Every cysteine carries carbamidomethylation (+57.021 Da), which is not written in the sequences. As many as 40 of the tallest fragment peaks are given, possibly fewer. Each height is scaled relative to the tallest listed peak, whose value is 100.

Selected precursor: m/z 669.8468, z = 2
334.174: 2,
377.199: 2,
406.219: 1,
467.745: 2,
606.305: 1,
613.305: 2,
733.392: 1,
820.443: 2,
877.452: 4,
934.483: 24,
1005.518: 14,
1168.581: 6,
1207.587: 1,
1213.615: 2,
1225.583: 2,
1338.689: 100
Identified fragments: y3 (377.199) | y5 (606.305) | y6 (820.443) | y7 (877.452) | y8 (934.483) | y8++ (467.745) | y9 (1005.518) | y10 (1168.581) | y11 (1225.583) | y11++ (613.305) | b3 (334.174) | b7 (733.392) | y11-H2O (1207.587) | prec (1338.689)
Suggested sequence: IGYAGGK[hydroxyisobutyryl]TQTEK (very likely)
Mods: hydroxyisobutyrylation on K7 | Monoisotopic mass: 1337.6827 Da | Precursor error: -2.7 ppm | Bonds covered: 8 of 11 | From protein: Long-chain fatty acid transport protein 2 (Slc27a2, O35488) | Residues: 436-447 | Protein's organism: Mus musculus | Specificity: one end was not made by the enzyme

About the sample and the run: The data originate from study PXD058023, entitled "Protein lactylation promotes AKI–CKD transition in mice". Sample from Mus musculus. Conditions of this sample: material: kidney. Digestion: trypsin. Spectrometer: timsTOF Pro. Processing: isotope clusters collapsed and converted to charge 1; other peaks left as measured.